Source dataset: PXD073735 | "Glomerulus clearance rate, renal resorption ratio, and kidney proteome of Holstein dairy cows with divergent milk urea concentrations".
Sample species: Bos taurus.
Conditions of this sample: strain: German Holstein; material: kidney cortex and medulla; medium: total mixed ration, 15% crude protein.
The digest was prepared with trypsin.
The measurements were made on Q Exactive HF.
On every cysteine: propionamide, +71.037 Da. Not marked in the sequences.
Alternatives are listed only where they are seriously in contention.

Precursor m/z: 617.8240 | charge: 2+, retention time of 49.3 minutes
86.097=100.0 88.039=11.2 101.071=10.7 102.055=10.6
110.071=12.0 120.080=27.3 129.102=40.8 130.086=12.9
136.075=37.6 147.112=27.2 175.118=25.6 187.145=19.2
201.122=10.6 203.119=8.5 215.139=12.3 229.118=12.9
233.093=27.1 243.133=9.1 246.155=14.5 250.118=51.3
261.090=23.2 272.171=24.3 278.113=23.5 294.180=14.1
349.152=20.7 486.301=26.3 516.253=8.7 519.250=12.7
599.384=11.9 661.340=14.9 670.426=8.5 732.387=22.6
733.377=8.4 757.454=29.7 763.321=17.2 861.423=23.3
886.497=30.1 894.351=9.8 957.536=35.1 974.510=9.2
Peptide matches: {"NYAESALPTLR": 0.99}
Modifications: none
Chemical formula: C54H87N15O18
Protein match: Selenocysteine-specific elongation factor (EEFSEC, A0AAA9TPD5)
Residues: 452-462
Matched peaks:
- 86.097: imm L/I
- 102.055: imm E
- 136.075: imm Y
- 175.118: y1
- 187.145: internal TL-CO
- 215.139: internal TL
- 250.118: a2
- 261.090: b2-NH3
- 278.113: b2
- 349.152: b3
- 486.301: y4
- 599.384: y5
- 670.426: y6
- 757.454: y7
- 886.497: y8
- 957.536: y9